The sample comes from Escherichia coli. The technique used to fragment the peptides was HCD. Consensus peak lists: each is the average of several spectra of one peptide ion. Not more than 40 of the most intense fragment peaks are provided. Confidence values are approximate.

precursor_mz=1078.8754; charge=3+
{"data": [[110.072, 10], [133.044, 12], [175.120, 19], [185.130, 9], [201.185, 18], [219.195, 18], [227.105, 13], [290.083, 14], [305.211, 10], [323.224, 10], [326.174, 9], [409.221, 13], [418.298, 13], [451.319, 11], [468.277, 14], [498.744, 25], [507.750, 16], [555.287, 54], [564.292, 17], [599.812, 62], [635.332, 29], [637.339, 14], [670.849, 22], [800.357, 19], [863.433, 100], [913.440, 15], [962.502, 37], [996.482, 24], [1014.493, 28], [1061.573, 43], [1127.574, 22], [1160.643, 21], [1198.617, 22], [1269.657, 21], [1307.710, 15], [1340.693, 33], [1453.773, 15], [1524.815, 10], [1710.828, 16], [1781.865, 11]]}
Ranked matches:
- [iTRAQ8plex]-YC[Carbamidomethyl]GDLTLAAAIAGGC[Carbamidomethyl]EFVVVPEVEFSR [confident, 99%]
Elemental formula: C137[13C]7H224N35[15N]O44S2; Monoisotopic mass: 3233.6044 Da; Intensity explained: 65%; Backbone bonds with an ion: 18 of 26; From protein: ATP-dependent 6-phosphofructokinase isozyme 1 (pfkA, P0A796); Residues: 173-199; Taxon: Escherichia coli; Residues whose order the peaks leave open: C2-D4, G13-E16, P21-E22, V23-E24, F25-S26
Assigned peaks: 175.120 (y1); 409.221 (y3); 637.339 (y5); 863.433 (y7); 962.502 (y8); 1061.573 (y9); 1160.643 (y10); 1307.710 (y11); 1710.828 (y15); 1781.865 (y16); 468.277 (b1); 800.357 (b4); 913.440 (b5); 1014.493 (b6); 1127.574 (b7); 1198.617 (b8); 1269.657 (b9); 1340.693 (b10); 1453.773 (b11); 1524.815 (b12); 996.482 (b6-H2O); 185.130 (LA internal); 227.105 (PE internal); 290.083 (C[Carbamidomethyl]E internal); 326.174 (VPE internal); 133.044 (immonium C(cam)); 305.211 (whole tag)